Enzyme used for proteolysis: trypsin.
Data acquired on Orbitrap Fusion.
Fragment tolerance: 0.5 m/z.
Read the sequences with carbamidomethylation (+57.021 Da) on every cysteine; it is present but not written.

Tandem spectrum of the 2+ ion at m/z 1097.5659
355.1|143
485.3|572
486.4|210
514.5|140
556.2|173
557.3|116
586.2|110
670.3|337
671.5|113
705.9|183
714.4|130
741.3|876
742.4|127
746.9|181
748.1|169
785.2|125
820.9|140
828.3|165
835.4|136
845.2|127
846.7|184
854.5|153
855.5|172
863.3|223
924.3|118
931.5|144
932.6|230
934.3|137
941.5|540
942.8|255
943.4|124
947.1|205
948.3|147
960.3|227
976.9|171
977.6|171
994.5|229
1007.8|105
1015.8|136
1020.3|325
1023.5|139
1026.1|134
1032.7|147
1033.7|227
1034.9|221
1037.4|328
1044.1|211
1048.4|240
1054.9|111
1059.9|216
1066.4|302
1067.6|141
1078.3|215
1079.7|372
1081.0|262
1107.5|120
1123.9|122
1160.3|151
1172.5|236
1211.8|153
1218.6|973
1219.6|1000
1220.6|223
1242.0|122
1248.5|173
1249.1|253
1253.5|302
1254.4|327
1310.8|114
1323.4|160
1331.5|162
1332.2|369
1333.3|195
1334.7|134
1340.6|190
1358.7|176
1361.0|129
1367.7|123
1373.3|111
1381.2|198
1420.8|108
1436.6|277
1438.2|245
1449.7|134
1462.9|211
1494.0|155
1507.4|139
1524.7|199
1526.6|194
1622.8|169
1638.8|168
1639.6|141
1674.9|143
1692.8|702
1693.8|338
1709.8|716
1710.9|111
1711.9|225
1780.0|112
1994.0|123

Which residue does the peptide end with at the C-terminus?
Lysine, symbol K.

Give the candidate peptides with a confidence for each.
AIGFIDDMINYSLANAPLQK
Reliability: 0.99

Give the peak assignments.
485.3 [y4], 486.4 [y4 isotope], 556.2 [y5], 670.3 [y6], 714.4 [b7-H2O], 741.3 [y7], 742.4 [y7 isotope], 835.4 [a8], 845.2 [b8-H2O], 854.5 [y8], 863.3 [b8], 941.5 [y9], 976.9 [y17(2+)], 1218.6 [y11], 1253.5 [b11], 1323.4 [b12-NH3], 1331.5 [y12], 1340.6 [b12], 1436.6 [b13-NH3], 1462.9 [y13], 1524.7 [b14], 1638.8 [b15], 1639.6 [b15 isotope], 1692.8 [y15], 1693.8 [y15 isotope], 1709.8 [b16], 1710.9 [b16 isotope]

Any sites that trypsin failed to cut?
Count: 0.

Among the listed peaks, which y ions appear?
y4, y5, y6, y7, y8, y9, y11, y12, y13, y15 and y17.

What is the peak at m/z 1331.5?
Identity of m/z 1331.5: y12 - the last 12 residues (INYSLANAPLQK), charge 1+.

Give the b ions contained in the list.
b8, b11, b12, b14, b15 and b16.